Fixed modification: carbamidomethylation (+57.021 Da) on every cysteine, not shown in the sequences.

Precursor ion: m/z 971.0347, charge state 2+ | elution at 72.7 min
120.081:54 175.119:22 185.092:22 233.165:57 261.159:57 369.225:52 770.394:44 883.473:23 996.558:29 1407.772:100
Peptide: FLATTPNSLLISWQPPR [90%]
Mods: none; Chemical formula: C91H141N23O24; Theoretical neutral mass: 1940.0520 Da; Error: +1.5 ppm; Cleavages seen: 7 of 16; Protein: Fibronectin (FN1, Q28377); Location: 2002-2018; Species: Equus caballus
Annotated peaks: 120.08 [F immonium], 175.12 [y1], 233.17 [a2], 261.16 [b2], 369.23 [y3], 770.39 [y6], 883.47 [y7], 996.56 [y8], 1407.77 [y12]

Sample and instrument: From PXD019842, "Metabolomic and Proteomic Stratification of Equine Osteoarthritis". Sample source (organism): Equus caballus. Experimental condition: material: synovial fluid; extract: ProteoMiner depleted. Digestion was done with trypsin. MS used: Q Exactive.